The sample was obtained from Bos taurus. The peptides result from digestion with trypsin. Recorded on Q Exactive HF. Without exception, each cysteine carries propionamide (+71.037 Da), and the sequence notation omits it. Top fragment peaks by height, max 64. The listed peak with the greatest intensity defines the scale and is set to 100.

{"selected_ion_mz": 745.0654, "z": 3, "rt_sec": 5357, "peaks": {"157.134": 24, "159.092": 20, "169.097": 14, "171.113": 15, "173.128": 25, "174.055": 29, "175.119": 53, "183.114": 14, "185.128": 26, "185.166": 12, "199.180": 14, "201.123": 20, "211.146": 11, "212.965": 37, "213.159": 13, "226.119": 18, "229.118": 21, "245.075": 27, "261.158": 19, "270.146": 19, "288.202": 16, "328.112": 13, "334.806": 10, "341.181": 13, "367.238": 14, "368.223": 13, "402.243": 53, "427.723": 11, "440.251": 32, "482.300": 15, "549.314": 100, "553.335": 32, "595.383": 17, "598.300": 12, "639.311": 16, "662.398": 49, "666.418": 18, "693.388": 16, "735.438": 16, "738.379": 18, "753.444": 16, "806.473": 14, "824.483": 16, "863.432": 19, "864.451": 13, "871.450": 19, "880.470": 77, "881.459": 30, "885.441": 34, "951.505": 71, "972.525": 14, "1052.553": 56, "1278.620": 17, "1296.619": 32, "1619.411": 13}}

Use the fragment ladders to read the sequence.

Neutral precursor mass: 2232.174 Da, from m/z 745.0654 at charge 3+.

y series (read from the C-terminus; start 19.018, water plus a proton):
y1 175.119: +156.101 = R
y2 288.202: +113.083 = L/I
y3 402.243: +114.041 = N
y4 549.314: +147.071 = F
y5 662.398: +113.084 = L/I
y? 880.470: +218.072 = a gap that could be A + M(+15.99), or M + S
y? 951.505: +71.035 = A
y? 1052.553: +101.048 = T
y? 1296.619: +244.066 = a gap that could be D + E
From: last y ion; to: whole peptide (MH+); difference: 936.56 = a gap that this step does not resolve

For the b series, read from the N-terminus and start from a proton (1.007):
b2 169.097: +168.090 = a gap that could be A + P
b3 270.146: +101.049 = T
b4 341.181: +71.035 = A
b5 440.251: +99.070 = V
b6 553.335: +113.084 = L/I
b7 666.418: +113.083 = L/I
b8 753.444: +87.026 = S
b9 824.483: +71.039 = A

From b 824.483, y 1296.619 and the neutral mass: 113.09 = L/I

What the steps support is {168.090}TAVLLSAL{244.066}TA{218.072}LFNLR; they leave the rest open. L is written for L/I.

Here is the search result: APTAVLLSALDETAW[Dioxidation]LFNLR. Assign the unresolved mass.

168.090 = AP (calculated 168.090)
244.066 = DE (calculated 244.070)
218.072 = W[Dioxidation] (calculated 218.069)
Whole peptide: calculated 2232.179 Da, measured 2232.174.

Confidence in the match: strong
Assigned peaks:
- int. AL-CO, 157.134
- imm(W), 159.092
- b2+, 169.097
- int. AV, 171.113
- int. LS-CO, 173.128
- y1+, 175.119
- int. LS-H2O, 183.114
- int. AL, 185.128
- int. VL-CO, 185.166
- int. LS, 201.123
- int. VL, 213.159
- int. LD, 229.118
- int. DE, 245.075
- int. LF, 261.158
- b3+, 270.146
- y2+, 288.202
- b4+, 341.181
- y3+, 402.243
- b5+, 440.251
- int. PTAVL, 482.300
- y4+, 549.314
- b6+, 553.335
- int. PTAVLL, 595.383
- y5+, 662.398
- b7+, 666.418
- b8-H2O+, 735.438
- b8+, 753.444
- b9-H2O+, 806.473
- b9+, 824.483
- y6-NH3+, 863.432
- y6+, 880.470
- y7+, 951.505
- y8+, 1052.553
- y10-H2O+, 1278.620
- y10+, 1296.619